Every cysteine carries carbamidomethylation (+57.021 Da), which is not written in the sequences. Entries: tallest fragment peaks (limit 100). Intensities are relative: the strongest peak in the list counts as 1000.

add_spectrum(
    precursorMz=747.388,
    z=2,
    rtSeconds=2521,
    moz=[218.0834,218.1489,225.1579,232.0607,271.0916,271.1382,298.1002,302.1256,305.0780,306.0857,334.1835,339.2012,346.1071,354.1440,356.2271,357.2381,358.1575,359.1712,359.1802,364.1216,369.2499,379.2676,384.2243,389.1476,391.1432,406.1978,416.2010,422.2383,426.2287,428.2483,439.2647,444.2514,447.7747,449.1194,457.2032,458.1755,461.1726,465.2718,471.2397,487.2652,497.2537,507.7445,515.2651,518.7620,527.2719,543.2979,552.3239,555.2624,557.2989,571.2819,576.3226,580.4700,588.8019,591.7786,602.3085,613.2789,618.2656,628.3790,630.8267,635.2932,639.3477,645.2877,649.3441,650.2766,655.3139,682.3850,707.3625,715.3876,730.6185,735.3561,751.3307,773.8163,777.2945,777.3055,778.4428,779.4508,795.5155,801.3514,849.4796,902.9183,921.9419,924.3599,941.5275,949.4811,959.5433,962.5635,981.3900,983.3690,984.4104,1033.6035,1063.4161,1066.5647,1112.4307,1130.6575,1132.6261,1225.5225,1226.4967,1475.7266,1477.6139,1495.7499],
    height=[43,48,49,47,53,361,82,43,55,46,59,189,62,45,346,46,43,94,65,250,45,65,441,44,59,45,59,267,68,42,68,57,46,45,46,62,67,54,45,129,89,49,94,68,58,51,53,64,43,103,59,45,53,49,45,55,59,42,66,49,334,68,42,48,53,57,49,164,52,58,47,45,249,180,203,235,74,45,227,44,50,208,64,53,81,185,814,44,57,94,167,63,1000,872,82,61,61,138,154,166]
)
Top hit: SEM(ox)PALANLFGTVK (0.90)
Modifications: oxidation on M3
Elemental formula: C66H108N16O21S
Calculated monoisotopic mass: 1492.7596 Da
Intensity explained: 22%
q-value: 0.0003
Precursor neutral mass: 1492.761 Da
Order taken from the database: S1-E2, N8-K14
Annotation:
778.4428  y7
849.4796  y8
962.5635  y9
1033.6035  y10
1130.6575  y11
639.3477  y12^2
364.1216  b3
461.1726  b4
645.2877  b6
630.8267  y12-17^2
346.1071  b3-18
715.3876  p-64^2

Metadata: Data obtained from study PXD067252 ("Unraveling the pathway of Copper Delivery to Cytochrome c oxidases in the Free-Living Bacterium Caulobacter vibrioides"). Sample from Caulobacter vibrioides NA1000. The sample: strain: NA1000; material: whole cells. The digestion used trypsin. These spectra were measured on timsTOF Pro.